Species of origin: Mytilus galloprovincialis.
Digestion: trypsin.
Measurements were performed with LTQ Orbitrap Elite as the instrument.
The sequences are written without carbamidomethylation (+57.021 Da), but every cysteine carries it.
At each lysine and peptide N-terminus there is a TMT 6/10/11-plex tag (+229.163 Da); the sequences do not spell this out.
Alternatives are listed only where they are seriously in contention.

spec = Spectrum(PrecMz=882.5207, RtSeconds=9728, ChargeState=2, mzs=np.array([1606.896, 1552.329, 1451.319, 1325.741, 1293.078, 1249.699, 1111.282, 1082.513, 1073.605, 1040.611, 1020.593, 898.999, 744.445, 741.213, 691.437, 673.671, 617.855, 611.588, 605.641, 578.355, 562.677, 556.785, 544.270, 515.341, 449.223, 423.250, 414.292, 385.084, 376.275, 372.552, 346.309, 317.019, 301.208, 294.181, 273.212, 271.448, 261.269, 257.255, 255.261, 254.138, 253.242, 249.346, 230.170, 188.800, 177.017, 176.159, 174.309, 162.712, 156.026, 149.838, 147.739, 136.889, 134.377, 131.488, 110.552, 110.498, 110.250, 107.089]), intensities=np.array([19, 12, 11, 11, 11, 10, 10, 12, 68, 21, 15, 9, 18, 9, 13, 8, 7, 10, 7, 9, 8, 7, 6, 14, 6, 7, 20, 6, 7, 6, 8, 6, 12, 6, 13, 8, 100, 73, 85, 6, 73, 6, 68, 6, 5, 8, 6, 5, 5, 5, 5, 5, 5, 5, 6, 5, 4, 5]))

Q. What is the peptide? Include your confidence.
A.
  AITGATLTDIMAK - secure, 99%

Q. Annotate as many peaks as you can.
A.
tag ion	230.170
a1	273.212
b1	301.208
y1	376.275
b2	414.292
b3	515.341
y3	578.355
y4	691.437
b6	744.445
y7	1020.593
b9	1073.605
y10	1249.699

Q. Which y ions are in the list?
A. y1, y3, y4, y7 and y10.